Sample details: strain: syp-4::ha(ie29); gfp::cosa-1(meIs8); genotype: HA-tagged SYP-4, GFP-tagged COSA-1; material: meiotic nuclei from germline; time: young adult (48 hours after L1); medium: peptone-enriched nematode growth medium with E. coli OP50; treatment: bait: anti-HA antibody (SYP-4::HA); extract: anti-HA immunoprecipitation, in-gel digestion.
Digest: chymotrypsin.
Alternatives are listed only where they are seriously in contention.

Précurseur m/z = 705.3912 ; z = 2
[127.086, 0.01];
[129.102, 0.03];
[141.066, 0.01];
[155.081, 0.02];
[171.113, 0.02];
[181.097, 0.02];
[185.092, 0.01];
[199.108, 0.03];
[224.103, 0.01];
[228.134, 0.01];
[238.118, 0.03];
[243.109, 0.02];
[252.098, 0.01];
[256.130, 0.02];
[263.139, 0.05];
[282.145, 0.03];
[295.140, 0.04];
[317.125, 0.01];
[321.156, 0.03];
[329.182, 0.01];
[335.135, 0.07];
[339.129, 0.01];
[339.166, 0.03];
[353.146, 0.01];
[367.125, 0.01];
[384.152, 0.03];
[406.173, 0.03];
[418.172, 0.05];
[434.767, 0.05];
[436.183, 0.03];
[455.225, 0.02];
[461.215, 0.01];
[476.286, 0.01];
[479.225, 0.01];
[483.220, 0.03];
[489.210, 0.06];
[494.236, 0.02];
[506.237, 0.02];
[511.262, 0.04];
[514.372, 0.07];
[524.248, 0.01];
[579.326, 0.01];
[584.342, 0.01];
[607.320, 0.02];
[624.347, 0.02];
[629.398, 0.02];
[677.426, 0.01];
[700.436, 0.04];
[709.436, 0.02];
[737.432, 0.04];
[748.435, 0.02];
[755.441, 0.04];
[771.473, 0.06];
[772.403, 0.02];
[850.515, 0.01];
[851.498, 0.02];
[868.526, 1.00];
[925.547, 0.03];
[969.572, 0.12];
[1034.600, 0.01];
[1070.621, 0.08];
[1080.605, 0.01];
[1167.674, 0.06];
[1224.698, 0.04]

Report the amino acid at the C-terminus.
Leucine or isoleucine, i.e. L/I.

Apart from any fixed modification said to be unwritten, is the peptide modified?
Negative.

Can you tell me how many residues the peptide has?
14 residues.

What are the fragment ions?
127.086 → GP-28 internal
155.081 → GP internal
171.113 → PT-28 internal
181.097 → PT-18 internal
199.108 → PT internal
238.118 → GPT-18 internal
243.109 → b3
256.130 → GPT internal
434.767 → y8(2+)
476.286 → y9-18(2+)
511.262 → PAADR internal
514.372 → y4
524.248 → b6-18
584.342 → y11(2+)
624.347 → PAADRI internal
629.398 → y5
700.436 → y6
771.473 → y7
850.515 → y8-18
851.498 → y8-17
868.526 → y8
969.572 → y9
1070.621 → y10
1167.674 → y11
1224.698 → y12

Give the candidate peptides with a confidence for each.
ANGPTTPAADRILL - 99%

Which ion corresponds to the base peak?
You are looking at y8 at m/z 868.526, which corresponds to the last 8 residues (PAADRILL), charge 1+.